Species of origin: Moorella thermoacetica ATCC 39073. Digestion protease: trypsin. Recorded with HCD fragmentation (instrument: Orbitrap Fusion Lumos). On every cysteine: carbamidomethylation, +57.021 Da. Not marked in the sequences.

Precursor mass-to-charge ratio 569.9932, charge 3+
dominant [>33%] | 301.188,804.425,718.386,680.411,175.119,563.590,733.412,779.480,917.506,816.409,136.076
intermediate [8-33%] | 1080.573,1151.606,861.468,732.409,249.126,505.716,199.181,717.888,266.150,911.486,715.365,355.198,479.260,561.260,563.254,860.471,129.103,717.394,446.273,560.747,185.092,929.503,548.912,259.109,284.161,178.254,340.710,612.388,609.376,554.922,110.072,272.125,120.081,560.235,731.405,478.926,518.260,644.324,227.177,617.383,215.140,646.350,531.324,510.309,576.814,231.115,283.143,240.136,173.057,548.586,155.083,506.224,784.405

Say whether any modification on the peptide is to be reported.
The answer is no.

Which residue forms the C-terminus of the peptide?
Lysine, symbol K.

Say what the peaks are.
129.103 is y1-H2O; 240.136 is b2-NH3; 283.143 is internal QPG; 284.161 is y3-NH3; 301.188 is y3; 340.710 is b7++; 510.309 is b5; 609.376 is b6; 644.324 is y6; 680.411 is b7; 715.365 is y7; 717.394 is y15-H2O++; 717.888 is y15-NH3++; 779.480 is b8; 816.409 is y8; 911.486 is y9-H2O; 929.503 is y9

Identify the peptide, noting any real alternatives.
KQPGVVAVLTADDIPGK, very high, 99%
Looks chimeric with: DGVPSVAYLSADEVKR, 3+, precursor 569.30. Ions: 173.057 is b2; 175.119 is y1; 272.125 is b3; 531.324 is y4; 646.350 is y5; 804.425 is y7; 917.506 is y8; 1080.573 is y9; 1151.606 is y10